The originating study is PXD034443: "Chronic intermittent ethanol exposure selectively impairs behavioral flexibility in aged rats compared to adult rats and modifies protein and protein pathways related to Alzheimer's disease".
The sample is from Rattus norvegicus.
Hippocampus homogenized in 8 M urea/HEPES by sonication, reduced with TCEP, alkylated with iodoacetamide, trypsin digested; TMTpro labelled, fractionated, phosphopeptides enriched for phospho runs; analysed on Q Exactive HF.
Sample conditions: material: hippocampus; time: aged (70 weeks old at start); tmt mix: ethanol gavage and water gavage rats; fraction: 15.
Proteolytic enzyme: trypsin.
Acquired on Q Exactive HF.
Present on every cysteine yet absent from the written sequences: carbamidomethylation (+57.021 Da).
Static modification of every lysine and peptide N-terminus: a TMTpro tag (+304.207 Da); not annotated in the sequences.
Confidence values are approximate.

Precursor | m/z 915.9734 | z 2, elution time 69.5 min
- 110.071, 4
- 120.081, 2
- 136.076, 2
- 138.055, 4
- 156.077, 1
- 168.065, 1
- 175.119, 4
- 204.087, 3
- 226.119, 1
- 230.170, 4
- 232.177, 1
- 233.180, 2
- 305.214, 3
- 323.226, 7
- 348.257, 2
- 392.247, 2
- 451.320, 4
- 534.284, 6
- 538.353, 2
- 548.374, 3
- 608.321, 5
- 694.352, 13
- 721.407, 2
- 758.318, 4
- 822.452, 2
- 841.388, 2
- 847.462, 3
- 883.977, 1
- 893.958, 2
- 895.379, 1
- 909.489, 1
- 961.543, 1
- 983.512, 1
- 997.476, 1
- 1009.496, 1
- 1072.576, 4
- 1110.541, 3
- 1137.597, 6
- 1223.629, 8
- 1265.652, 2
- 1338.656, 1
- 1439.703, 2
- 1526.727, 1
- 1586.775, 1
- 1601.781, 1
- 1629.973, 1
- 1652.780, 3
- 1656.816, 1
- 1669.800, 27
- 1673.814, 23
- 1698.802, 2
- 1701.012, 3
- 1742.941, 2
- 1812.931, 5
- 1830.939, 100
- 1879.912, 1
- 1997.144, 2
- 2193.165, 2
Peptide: STDITSLDQYVER
Confidence in the match: 99%
Elemental formula: C72[13C]7H128N18[15N]2O29
Calculated mass: 1829.9332 Da
Precursor mass error: -0.5 ppm
Matched intensity: 53%
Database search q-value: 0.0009
Measured neutral mass: 1829.932 Da
Order not shown by the fragments: L7-D8, Y10-E12
Matched peaks: 175.119 = y1 | 694.352 = y5 | 1009.496 = y8 | 1110.541 = y9 | 1223.629 = y10 | 1338.656 = y11 | 1439.703 = y12 | 392.247 = b1 | 608.321 = b3 | 721.407 = b4 | 822.452 = b5 | 909.489 = b6 | 1137.597 = b8 | 1265.652 = b9 | 1656.816 = b12 | 1830.939 = p | 136.076 = immonium Y | 305.214 = tag ion